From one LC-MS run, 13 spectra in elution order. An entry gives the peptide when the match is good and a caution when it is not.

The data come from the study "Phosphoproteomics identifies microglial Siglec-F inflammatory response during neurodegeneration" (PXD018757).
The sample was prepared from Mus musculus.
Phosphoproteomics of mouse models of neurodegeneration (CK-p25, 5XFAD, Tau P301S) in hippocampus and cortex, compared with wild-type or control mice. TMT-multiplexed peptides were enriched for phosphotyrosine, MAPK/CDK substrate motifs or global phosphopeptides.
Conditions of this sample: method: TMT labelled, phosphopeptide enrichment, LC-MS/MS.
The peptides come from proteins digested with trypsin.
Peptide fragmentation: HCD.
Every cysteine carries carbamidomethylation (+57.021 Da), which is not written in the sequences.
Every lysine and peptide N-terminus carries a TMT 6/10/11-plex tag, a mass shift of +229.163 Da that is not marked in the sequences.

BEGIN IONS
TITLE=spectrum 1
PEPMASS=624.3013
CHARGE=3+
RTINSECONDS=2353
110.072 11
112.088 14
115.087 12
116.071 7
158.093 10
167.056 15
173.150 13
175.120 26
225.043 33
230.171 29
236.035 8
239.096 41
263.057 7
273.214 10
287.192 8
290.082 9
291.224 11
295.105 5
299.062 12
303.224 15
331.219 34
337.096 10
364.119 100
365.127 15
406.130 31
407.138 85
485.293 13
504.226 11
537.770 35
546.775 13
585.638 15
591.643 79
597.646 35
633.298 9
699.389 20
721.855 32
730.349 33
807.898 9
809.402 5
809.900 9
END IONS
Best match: TPGVDSTRPNSTSS(+79.97)R
Reliability: 30%
Alternatives: TPGVDSTRPNS(+79.97)TSSR - 25%; TPGVDSTRPNSTS(+79.97)SR - 20%; TPGVDSTRPNST(+79.97)SSR - 20%
Protein: Autism susceptibility gene 2 protein homolog (Auts2, A0A087WPF7); Location: 946-960; Organism: Mus musculus; Measured neutral mass: 1869.882 Da
Peak annotations, taking the likeliest candidate:
y1	175.120
b1	331.219
b3	485.293
b5	699.389
y1-NH3	158.093
y6-H3PO4	633.298
y7-H3PO4	730.349
y10-H3PO4(2+)	537.770
y14-H3PO4(2+)	721.855
a1	303.224
parent-H3PO4(3+)	591.643
Imm-R-NH3	112.088
whole tag	230.171

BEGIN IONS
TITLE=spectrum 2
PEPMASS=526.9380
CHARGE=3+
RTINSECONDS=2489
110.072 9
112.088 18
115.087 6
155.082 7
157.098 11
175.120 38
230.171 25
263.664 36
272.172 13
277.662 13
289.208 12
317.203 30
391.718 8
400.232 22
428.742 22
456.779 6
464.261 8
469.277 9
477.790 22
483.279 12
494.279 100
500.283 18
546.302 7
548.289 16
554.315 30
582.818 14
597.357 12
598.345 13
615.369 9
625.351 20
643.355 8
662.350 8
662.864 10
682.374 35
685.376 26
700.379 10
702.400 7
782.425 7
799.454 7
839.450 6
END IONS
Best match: SPS(+79.97)AAGPSGGGLRR
Reliability: 95%
Alternatives: none in contention
Modifications: phosphorylation on S3; Monoisotopic mass: 1577.7878 Da; Precursor mass error: +2.8 ppm; Protein: Sphingosine 1-phosphate receptor 5 (S1pr5, Q91X56); Location: 340-353; Organism: Mus musculus; Measured neutral mass: 1577.792 Da
Peak annotations:
y1	175.120
y6	615.369
y7	702.400
y8	799.454
y8(2+)	400.232
y9(2+)	428.742
y10(2+)	464.261
b1	317.203
y6-NH3	598.345
y7-NH3	685.376
y8-NH3	782.425
y8-NH3(2+)	391.718
y9-NH3	839.450
y13-H3PO4(2+)	582.818
b3-H3PO4	483.279
b4-H3PO4	554.315
b5-H3PO4	625.351
b6-H3PO4	682.374
a1	289.208
parent-H3PO4(3+)	494.279
GP internal	155.082
Imm-R-NH3	112.088
whole tag	230.171

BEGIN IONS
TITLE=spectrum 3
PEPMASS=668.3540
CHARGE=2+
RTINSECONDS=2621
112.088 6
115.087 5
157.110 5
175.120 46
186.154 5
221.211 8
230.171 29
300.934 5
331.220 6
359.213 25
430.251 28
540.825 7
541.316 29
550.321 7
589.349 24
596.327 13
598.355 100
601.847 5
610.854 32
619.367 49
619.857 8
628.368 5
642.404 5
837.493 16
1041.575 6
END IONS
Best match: EAPS(+79.97)PTLRR
Reliability: 95%
Alternatives: none in contention
Modifications: phosphorylation on S4; Monoisotopic mass: 1334.6911 Da; Precursor mass error: +1.8 ppm; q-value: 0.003; Protein: Adenomatous polyposis coli protein (Apc, Q61315); Location: 2446-2454; Organism: Mus musculus; Measured neutral mass: 1334.693 Da
Peak annotations:
y1	175.120
y2	331.220
y5	642.404
b1	359.213
b2	430.251
y1-H2O	157.110
b4-H3PO4	596.327
parent-H3PO4(2+)	619.367
Imm-R-NH3	112.088
whole tag	230.171

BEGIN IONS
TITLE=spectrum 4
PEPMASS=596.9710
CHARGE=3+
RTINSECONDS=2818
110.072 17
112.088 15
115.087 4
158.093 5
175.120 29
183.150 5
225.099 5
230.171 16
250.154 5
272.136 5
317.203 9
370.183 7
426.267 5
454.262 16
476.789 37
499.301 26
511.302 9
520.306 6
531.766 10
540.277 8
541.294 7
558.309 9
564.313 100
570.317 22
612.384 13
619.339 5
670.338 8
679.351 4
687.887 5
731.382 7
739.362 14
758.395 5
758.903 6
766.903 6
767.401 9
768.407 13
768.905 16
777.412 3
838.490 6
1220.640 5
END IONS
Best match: SHSES(+79.97)PSRLPINR
Reliability: 99%
Alternatives: none in contention
Modifications: phosphorylation on S5; Monoisotopic mass: 1787.8883 Da; Precursor mass error: +1.6 ppm; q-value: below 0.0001; Protein: Adenomatous polyposis coli protein (Apc, Q61315); Location: 2531-2543; Organism: Mus musculus; Measured neutral mass: 1787.891 Da
Peak annotations:
y1	175.120
y4	499.301
y4(2+)	250.154
y5	612.384
y8(2+)	476.789
b1	317.203
b2	454.262
b3	541.294
b4	670.338
y1-NH3	158.093
y2-NH3	272.136
y7-NH3	838.490
y9-H3PO4(2+)	511.302
y11-H3PO4(2+)	619.339
b5-H3PO4	739.362
b5-H3PO4(2+)	370.183
b8-H3PO4(2+)	540.277
b12-H3PO4(2+)	758.903
a2	426.267
parent-H3PO4(3+)	564.313
HS internal	225.099
Imm-H	110.072
Imm-R-NH3	112.088
whole tag	230.171

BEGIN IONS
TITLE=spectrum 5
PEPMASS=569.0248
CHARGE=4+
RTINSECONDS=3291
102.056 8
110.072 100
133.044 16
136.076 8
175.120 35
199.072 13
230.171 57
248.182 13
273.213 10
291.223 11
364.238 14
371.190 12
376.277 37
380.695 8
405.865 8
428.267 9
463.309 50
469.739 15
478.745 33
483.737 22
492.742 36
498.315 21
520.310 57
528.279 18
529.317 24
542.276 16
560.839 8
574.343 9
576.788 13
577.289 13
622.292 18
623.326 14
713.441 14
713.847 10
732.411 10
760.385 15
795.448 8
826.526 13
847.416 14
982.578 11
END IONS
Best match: EYTHSHVCISAS(+79.97)ESK
Reliability: 70%
Alternatives: EYTHSHVCIS(+79.97)ASESK - 25%
Protein: Kinesin-like protein KIF1A (Kif1a, P33173); Location: 1471-1485; Organism: Mus musculus; Measured neutral mass: 2272.070 Da
Peak annotations, taking the likeliest candidate:
y1	376.277
y2	463.309
b3	623.326
b4	760.385
b4(2+)	380.695
b5	847.416
b6(2+)	492.742
b7(2+)	542.276
b8(2+)	622.292
y3-H2O	574.343
y5-H3PO4	732.411
b6-H2O(2+)	483.737
Imm-E	102.056
Imm-H	110.072
Imm-C(cam)	133.044
Imm-Y	136.076
whole tag	230.171

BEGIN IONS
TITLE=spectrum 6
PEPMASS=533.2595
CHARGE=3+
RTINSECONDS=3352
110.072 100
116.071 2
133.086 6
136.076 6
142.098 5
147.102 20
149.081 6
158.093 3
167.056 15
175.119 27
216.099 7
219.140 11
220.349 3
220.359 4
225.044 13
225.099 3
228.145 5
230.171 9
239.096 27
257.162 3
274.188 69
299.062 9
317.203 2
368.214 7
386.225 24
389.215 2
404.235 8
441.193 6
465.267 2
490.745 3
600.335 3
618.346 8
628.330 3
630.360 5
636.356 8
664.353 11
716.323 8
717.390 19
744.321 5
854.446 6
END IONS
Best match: SSPY(+79.97)HSQLDVR
Reliability: 98%
Alternatives: none in contention
Modifications: phosphorylation on Y4; Monoisotopic mass: 1596.7500 Da; Precursor mass error: +4.2 ppm; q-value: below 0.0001; Protein: Actin-binding LIM protein 3 (Ablim3, Q69ZX8); Location: 407-417; Organism: Mus musculus; Measured neutral mass: 1596.757 Da
Peak annotations:
y1	175.119
y2	274.188
y3	389.215
y5	630.360
y6	717.390
y7	854.446
b1	317.203
b2	404.235
b4	744.321
b5(2+)	441.193
y1-NH3	158.093
y2-NH3	257.162
b2-H2O	386.225
a4	716.323
SQ internal	216.099
HS internal	225.099
Imm-H	110.072
Imm-Y	136.076
whole tag	230.171

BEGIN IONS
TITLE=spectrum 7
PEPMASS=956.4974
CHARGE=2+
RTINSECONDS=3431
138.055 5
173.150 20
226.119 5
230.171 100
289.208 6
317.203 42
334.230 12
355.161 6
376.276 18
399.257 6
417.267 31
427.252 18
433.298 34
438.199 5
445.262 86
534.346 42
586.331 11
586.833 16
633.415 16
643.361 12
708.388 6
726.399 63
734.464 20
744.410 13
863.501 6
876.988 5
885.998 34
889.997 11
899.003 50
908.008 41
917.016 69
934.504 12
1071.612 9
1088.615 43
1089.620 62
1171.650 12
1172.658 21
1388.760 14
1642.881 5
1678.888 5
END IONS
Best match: SQPTT(+79.97)PQETVTGK
Reliability: 99%
Alternatives: none in contention
Modifications: phosphorylation on T5; Monoisotopic mass: 1910.9756 Da; Precursor mass error: +2.4 ppm; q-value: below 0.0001; Protein: Protein piccolo (Pclo, Q9QYX7); Location: 856-868; Organism: Mus musculus; Measured neutral mass: 1910.980 Da
Peak annotations:
y1	376.276
y2	433.298
y3	534.346
y4	633.415
y5	734.464
y6	863.501
y8	1088.615
b1	317.203
b2	445.262
b4	643.361
y9-H3PO4	1171.650
y9-H3PO4(2+)	586.331
b2-H2O	427.252
b5-H3PO4	726.399
a1	289.208
a2	417.267
QP internal	226.119
PQE internal	355.161
whole tag	230.171
y9-H3PO4(2+) M+1	586.833

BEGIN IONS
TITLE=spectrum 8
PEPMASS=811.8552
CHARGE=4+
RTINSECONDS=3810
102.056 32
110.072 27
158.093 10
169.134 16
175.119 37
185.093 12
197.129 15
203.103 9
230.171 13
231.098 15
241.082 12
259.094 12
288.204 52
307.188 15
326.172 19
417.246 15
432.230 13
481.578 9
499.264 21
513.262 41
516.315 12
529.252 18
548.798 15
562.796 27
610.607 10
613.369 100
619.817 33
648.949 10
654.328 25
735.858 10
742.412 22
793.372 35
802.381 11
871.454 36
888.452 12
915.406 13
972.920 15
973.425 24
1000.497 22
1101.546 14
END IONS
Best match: SDRYHHVNS(+79.97)YDEDDTTEEEPVEIR
Reliability: 99%
Alternatives: none in contention
Modifications: phosphorylation on S9; Monoisotopic mass: 3243.3833 Da; Precursor mass error: +2.6 ppm; Protein: Microtubule-associated serine/threonine-protein kinase 1 (Mast1, Q9R1L5); Location: 681-704; Organism: Mus musculus; Measured neutral mass: 3243.392 Da
Peak annotations:
y1	175.119
y2	288.204
y3	417.246
y4	516.315
y5	613.369
y5(2+)	307.188
y6	742.412
y7	871.454
y8	1000.497
y9	1101.546
b2	432.230
b5	888.452
b6(2+)	513.262
b7(2+)	562.796
b8(2+)	619.817
y1-NH3	158.093
b9-H3PO4(2+)	654.328
b10-H3PO4(2+)	735.858
b11-H3PO4(2+)	793.372
b13-H3PO4(2+)	915.406
b14-H3PO4(2+)	972.920
PV-CO internal	169.134
TT-H2O internal	185.093
PV internal	197.129
TT internal	203.103
TE internal	231.098
EE-H2O internal	241.082
EE internal	259.094
EPV internal	326.172
Imm-E	102.056
Imm-H	110.072
whole tag	230.171
b14-H3PO4(2+) M+1	973.425

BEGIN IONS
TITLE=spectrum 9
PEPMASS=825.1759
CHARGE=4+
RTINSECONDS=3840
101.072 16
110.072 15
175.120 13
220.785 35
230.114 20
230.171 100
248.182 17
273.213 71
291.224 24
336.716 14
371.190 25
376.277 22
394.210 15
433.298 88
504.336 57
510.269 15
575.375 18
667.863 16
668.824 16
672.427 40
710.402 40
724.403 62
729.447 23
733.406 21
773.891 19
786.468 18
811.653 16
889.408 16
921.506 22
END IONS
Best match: S(+79.97)EGHEEKPLPPAQSQTQEGGPAAGK
Reliability: 70%
Alternatives: SEGHEEKPLPPAQS(+79.97)QTQEGGPAAGK - 10%; SEGHEEKPLPPAQSQT(+79.97)QEGGPAAGK - 10%
Protein: Microtubule-associated protein 6 (Map6, Q7TSJ2); Location: 294-318; Organism: Mus musculus; Measured neutral mass: 3296.674 Da
Peak annotations, taking the likeliest candidate:
y1	376.277
y2	433.298
y3	504.336
y4	575.375
y5	672.427
y5(2+)	336.716
y6	729.447
y7	786.468
b8-H3PO4(2+)	667.863
b9-H3PO4(2+)	724.403
QT internal	230.114
PPAQ internal	394.210
Imm-Q	101.072
Imm-H	110.072
whole tag	230.171

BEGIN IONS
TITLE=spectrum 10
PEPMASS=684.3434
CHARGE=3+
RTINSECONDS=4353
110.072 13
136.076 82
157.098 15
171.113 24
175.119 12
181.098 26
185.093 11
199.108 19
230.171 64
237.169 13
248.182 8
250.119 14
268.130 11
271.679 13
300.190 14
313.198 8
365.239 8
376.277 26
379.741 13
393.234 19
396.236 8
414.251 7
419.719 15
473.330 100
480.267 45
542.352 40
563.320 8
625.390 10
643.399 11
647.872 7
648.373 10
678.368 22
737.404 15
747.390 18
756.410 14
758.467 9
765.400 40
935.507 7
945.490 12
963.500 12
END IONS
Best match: YSPTSPTYSPTS(+79.97)PK
Reliability: 95%
Alternatives: none in contention
Modifications: phosphorylation on S12; Monoisotopic mass: 2050.0066 Da; Precursor mass error: +0.9 ppm; Protein: DNA-directed RNA polymerase II subunit RPB1 (Polr2a, P08775); Organism: Mus musculus; Measured neutral mass: 2050.008 Da
Peak annotations:
y1	376.277
y2	473.330
y2(2+)	237.169
y5(2+)	419.719
b1	393.234
b2	480.267
b4	678.368
b5	765.400
b7	963.500
y3-H3PO4	542.352
y3-H3PO4(2+)	271.679
y4-H3PO4	643.399
b5-H2O	747.390
b7-H2O	945.490
a1	365.239
a5	737.404
a7	935.507
SP-CO internal	157.098
PT-CO internal	171.113
PT-H2O internal	181.098
SP internal	185.093
PT internal	199.108
Imm-Y	136.076
whole tag	230.171

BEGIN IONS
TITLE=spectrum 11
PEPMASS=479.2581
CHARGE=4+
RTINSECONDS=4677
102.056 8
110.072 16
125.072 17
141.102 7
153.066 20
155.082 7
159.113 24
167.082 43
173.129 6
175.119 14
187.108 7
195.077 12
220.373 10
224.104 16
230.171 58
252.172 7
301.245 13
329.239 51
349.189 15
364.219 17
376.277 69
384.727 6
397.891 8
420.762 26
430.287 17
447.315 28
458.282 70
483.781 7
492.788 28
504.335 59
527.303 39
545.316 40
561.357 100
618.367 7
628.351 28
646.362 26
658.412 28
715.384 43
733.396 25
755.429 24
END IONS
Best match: VESTSVGSIS(+79.97)PGGAK
Reliability: 95%
Alternatives: none in contention
Modifications: phosphorylation on S10; Monoisotopic mass: 1912.9913 Da; Precursor mass error: +6.3 ppm; Protein: Band 4.1-like protein 3 (Epb41l3, Q9WV92); Location: 795-809; Organism: Mus musculus; Measured neutral mass: 1913.003 Da
Peak annotations:
y1	376.277
y2	447.315
y3	504.335
y4	561.357
y5	658.412
b1	329.239
b2	458.282
b3	545.316
b4	646.362
b5	733.396
y6-H3PO4(2+)	364.219
y7-H3PO4(2+)	420.762
y9-H3PO4(2+)	492.788
b3-H2O	527.303
b4-H2O	628.351
b5-H2O	715.384
a1	301.245
a2	430.287
a4	618.367
PG internal	155.082
SV-CO internal	159.113
SV internal	187.108
Imm-E	102.056
whole tag	230.171

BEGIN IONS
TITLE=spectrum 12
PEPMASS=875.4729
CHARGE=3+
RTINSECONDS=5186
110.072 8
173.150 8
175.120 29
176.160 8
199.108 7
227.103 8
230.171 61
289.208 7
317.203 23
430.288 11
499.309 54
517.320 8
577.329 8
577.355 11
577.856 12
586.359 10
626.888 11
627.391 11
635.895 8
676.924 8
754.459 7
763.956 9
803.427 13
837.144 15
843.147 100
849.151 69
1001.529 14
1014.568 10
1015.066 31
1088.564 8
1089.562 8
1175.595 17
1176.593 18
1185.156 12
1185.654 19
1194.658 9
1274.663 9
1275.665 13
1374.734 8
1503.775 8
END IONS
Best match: SLS(+79.97)PAKEVVSSPTPESTTLR
Reliability: 99%
Alternatives: none in contention
Modifications: phosphorylation on S3; Monoisotopic mass: 2623.3876 Da; Precursor mass error: +3.5 ppm; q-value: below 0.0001; Protein: Striated muscle-specific serine/threonine-protein kinase (Speg, Q62407); Location: 2934-2953; Organism: Mus musculus; Measured neutral mass: 2623.397 Da
Peak annotations:
y1	175.120
y5	577.329
y7	803.427
y9	1001.529
y10	1088.564
y11	1175.595
y12	1274.663
y17(2+)	1014.568
b1	317.203
b2	430.288
y18-NH3(2+)	1089.562
b3-H3PO4	499.309
b7-H3PO4(2+)	577.355
b8-H3PO4(2+)	626.888
a1	289.208
whole tag	230.171
b7-H3PO4(2+) M+1	577.856
b8-H3PO4(2+) M+1	627.391
y11 M+1	1176.593
y12 M+1	1275.665

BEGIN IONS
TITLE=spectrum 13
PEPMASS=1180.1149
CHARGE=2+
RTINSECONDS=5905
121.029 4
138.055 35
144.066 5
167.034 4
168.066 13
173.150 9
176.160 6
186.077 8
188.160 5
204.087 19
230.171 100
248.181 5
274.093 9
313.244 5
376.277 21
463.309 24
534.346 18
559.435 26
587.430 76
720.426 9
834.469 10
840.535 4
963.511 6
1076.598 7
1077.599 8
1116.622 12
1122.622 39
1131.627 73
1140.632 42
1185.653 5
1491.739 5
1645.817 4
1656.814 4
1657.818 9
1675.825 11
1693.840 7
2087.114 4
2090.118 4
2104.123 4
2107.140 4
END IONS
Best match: KPSS(+79.97)ETDIENWASK
Reliability: 35%
Alternatives: KPS(+79.97)SETDIENWASK - 30%; KPSSET(+79.97)DIENWASK - 30%
Protein: Rho GTPase-activating protein 39 (Arhgap39, P59281); Location: 680-693; Organism: Mus musculus; Measured neutral mass: 2358.215 Da
Peak annotations, taking the likeliest candidate:
y1	376.277
y2	463.309
y3	534.346
y4	720.426
y5	834.469
y6	963.511
y7	1076.598
b1	587.430
b4-H3PO4	840.535
b7-H3PO4	1185.653
a1	559.435
whole tag	230.171
y7 M+1	1077.599